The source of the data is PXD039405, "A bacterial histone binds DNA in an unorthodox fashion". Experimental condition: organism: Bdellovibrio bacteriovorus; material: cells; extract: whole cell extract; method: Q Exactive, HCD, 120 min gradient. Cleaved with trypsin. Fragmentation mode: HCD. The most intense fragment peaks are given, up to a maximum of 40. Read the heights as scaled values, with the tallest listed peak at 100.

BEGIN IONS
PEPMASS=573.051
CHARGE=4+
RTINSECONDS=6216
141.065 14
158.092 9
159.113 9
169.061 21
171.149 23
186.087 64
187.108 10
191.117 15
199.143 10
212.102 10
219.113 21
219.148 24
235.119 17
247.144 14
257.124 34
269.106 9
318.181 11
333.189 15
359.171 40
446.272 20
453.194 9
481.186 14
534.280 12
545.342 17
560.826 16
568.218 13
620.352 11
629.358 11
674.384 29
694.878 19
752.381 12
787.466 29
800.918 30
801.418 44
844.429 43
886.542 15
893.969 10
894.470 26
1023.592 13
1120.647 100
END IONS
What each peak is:
- a2, 158.09
- int(VS-CO), 159.11
- b2-NH3, 169.06
- int(VV-CO), 171.15
- b2, 186.09
- int(VS), 187.11
- int(AF-CO), 191.12
- int(VV), 199.14
- int(AF), 219.11
- int(FV-CO), 219.15
- int(HP), 235.12
- int(FV), 247.14
- b3, 257.12
- int(MH), 269.11
- int(AFV), 318.18
- y3, 333.19
- y4, 446.27
- int(PDMH), 481.19
- y14+++, 534.28
- y5, 545.34
- y10++, 560.83
- y11-H2O++, 620.35
- y11++, 629.36
- y6, 674.38
- y12++, 694.88
- y13++, 752.38
- y7, 787.47
- y14++, 800.92
- y14++ isotope, 801.42
- y15++, 844.43
- y8, 886.54
- y16++, 893.97
- y9, 1023.59
- y10, 1120.65
Candidate: ANAFVVSPDMHPHVIEVIGTR
ID confidence: 0.99
Alternative assignments: none in contention
Calculated monoisotopic mass: 2288.1736 Da; Explained intensity: 87%; Cleavages seen: 16 of 20; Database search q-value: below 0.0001; Protein match: Glycine dehydrogenase (decarboxylating) (gcvP, Q6MPZ6); Residues: 168-188; Taxon: Bdellovibrio bacteriovorus